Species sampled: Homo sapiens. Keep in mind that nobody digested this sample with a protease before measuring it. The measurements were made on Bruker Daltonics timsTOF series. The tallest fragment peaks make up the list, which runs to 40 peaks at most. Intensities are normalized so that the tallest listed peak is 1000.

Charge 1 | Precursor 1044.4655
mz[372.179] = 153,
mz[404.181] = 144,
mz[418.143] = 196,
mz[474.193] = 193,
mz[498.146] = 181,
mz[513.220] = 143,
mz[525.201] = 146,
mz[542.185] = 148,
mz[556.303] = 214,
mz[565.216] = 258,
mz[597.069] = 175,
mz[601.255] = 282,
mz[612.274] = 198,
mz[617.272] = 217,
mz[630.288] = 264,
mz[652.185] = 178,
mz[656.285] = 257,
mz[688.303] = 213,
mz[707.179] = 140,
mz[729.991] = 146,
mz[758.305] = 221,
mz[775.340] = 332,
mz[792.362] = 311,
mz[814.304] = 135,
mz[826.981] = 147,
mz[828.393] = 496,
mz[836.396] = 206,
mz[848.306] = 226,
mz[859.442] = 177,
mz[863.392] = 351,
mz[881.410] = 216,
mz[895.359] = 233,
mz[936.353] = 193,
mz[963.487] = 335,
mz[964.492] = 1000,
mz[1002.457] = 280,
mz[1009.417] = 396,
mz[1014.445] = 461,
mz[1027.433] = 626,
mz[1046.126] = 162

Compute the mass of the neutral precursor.
1043.458 Da, the result of (m/z minus 1.00728) times 1.

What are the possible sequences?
{"SESNFARAY": "99%"}

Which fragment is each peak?
418.143 b4
565.216 b5
775.340 b7-NH3
792.362 b7
828.393 y7
863.392 b8
1027.433 parent-NH3